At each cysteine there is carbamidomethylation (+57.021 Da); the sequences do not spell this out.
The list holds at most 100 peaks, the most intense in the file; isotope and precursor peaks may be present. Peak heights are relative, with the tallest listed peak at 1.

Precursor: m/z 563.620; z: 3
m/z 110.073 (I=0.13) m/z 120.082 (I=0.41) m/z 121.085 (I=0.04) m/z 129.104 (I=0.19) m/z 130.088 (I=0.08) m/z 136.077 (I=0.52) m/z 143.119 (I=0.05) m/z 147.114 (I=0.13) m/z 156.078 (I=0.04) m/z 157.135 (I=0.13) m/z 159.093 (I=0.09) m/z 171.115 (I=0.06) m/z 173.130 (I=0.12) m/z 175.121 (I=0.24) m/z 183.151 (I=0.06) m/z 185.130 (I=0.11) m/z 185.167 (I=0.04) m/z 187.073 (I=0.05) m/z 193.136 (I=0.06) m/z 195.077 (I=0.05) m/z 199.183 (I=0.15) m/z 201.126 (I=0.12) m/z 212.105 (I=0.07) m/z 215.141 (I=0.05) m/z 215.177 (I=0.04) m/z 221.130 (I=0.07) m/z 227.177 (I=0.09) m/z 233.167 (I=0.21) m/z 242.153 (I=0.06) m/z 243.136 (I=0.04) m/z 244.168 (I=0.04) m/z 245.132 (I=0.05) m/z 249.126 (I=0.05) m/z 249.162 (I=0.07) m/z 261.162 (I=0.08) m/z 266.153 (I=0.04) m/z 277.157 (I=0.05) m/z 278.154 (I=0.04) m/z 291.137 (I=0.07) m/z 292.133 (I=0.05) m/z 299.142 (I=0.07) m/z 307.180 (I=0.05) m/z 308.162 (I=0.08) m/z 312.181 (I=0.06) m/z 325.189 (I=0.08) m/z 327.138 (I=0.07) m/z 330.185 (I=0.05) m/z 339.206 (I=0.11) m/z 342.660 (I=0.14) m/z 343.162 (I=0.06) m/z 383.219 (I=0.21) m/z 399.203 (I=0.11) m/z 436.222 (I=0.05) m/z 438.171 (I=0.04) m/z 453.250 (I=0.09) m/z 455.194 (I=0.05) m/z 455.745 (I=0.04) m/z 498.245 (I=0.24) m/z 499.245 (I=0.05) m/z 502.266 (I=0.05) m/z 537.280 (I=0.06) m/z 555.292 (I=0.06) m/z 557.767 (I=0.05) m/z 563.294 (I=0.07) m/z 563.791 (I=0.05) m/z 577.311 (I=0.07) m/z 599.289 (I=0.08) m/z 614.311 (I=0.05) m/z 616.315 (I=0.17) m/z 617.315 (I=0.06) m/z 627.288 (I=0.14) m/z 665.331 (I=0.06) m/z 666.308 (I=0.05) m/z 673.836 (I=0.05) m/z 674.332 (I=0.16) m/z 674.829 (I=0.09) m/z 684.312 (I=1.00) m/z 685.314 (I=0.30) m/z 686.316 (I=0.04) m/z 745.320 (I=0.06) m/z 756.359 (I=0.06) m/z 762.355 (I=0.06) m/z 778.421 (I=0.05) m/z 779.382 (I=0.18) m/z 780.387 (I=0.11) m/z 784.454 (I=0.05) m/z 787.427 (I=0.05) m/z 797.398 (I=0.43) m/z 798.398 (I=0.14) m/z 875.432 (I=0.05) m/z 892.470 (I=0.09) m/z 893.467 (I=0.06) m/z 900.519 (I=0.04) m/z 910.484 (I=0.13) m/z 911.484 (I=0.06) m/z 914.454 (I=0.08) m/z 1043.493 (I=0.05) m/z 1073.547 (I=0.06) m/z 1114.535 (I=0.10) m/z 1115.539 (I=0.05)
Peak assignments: 110.073: imm H, 136.077: imm Y, 143.119: int LG-CO, 171.115: int LG, 175.121: y1, 187.073: int GE, 195.077: b2-NH3, 199.183: int LL-CO, 212.105: b2, 227.177: int LL, 242.153: int LQ, 249.162: int YL-CO, 277.157: int YL, 292.133: int QY, 299.142: int YY-CO, 307.180: b3-H2O, 308.162: b3-NH3, 312.181: y2, 325.189: b3, 327.138: int YY, 339.206: int PLQ, 342.660: y6(2+), 343.162: y6(2+) iso1, 383.219: y3, 399.203: y7(2+), 436.222: b4-NH3, 453.250: b4, 455.194: int QYY, 455.745: y8(2+), 498.245: y4, 499.245: y4 iso1, 537.280: y9(2+), 599.289: b5-NH3, 616.315: b5, 617.315: b5 iso1, 627.288: y5, 665.331: int PLQYY, 666.308: y6-H2O, 673.836: y11-H2O(2+), 674.332: y11-NH3(2+), 674.829: y11-NH3(2+) iso1, 684.312: y6, 685.314: y6 iso1, 686.316: y6 iso2, 762.355: b6-NH3, 778.421: int PLQYYL, 779.382: b6, 780.387: b6 iso1, 797.398: y7, 798.398: y7 iso1, 875.432: b7-NH3, 892.470: b7, 893.467: b7 iso1, 910.484: y8, 911.484: y8 iso1, 1073.547: y9
Peptide call: NPLQYYLLGEDAHR [very high]
Molecular formula: C76H113N21O23 | Calculated monoisotopic mass: 1687.8318 Da | Matched intensity: 67% | Bonds covered: 12 of 13 | From protein: Testis-specific Y-encoded-like protein 6 (TSPYL6, Q8N831) | Position in protein: 376-389 | Organism: Homo sapiens | Order not fixed by the main ion series: N1-P2

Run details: Organism(s): Homo sapiens. The spectra were recorded with HCD fragmentation.